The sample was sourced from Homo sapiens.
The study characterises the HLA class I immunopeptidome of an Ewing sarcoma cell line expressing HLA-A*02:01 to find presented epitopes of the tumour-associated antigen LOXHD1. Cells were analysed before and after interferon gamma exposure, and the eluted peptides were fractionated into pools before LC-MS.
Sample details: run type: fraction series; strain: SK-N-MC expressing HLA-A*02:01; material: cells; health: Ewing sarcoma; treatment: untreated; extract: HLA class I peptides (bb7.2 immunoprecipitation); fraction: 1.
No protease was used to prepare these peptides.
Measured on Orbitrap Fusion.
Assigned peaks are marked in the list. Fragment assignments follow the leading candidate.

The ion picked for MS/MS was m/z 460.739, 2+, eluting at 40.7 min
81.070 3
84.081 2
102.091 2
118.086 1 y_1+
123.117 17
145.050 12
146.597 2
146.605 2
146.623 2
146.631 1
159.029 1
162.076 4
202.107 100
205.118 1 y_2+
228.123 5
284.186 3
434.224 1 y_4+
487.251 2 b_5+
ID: GTTNIQTSV
Conf.: very likely, 90%
Chemical formula: C37H65N11O16; Calculated monoisotopic mass: 919.4611 Da; Matched intensity: 3%; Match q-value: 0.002; From protein: Chromodomain Y-like protein (CDYL, Q9Y232); Location: 297-305; Protein's organism: Homo sapiens; Stretches of unproven order: G1-I5, Q6-T7